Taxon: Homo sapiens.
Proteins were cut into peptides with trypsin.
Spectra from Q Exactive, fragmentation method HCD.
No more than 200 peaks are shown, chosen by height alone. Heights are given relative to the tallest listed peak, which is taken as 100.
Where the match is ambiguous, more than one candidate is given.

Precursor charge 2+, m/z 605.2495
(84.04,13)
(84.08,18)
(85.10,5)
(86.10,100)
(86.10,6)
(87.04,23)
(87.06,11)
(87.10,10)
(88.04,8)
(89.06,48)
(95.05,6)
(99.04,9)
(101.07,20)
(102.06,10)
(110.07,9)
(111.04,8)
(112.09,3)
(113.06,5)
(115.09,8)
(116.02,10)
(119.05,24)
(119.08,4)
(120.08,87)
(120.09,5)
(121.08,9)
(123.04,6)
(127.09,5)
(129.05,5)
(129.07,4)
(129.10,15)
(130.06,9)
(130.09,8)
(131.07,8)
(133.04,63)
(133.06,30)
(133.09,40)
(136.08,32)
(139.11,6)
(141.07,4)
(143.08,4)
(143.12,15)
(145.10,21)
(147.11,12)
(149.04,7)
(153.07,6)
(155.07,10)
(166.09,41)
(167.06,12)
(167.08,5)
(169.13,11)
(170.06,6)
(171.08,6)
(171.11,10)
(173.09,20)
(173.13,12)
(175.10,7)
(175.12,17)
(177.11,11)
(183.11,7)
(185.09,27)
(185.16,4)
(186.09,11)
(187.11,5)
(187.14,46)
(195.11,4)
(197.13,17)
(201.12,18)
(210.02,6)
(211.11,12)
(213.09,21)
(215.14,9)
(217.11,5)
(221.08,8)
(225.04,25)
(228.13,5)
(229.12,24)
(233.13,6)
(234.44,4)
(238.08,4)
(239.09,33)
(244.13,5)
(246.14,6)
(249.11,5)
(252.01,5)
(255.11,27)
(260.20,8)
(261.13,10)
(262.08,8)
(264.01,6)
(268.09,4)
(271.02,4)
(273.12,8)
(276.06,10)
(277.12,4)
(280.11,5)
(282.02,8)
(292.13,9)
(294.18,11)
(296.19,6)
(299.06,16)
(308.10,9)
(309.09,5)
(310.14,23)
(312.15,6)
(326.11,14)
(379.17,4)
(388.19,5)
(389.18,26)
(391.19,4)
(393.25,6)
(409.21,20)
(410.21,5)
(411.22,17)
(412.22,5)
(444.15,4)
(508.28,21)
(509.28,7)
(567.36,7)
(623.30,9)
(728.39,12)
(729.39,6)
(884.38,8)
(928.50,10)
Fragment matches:
- a1, 88.04
- immonium F, 120.08
- immonium F isotope, 121.08
- immonium C(cam), 133.04
- y1, 166.09
- a2, 185.09
- b2, 213.09
- b3-18, 292.13
- y2-18, 308.10
- b3, 310.14
- y2, 326.11
- b4, 409.21
- b4 isotope, 410.21
- b5, 508.28
- b5 isotope, 509.28
- b6, 623.30
- b8, 884.38
Proposed peptide: DPPVVDC(cam)TC(cam)F, good
Molecular formula: C51H76N12O18S2
Calculated mass: 1208.4842 Da
Explained intensity: 24%
Cleavages seen: 7 of 9
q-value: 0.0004
Source protein: Vesicular glutamate transporter 1 (SLC17A7, Q9P2U7)
Order not shown by the fragments: D1-P2, C7-T8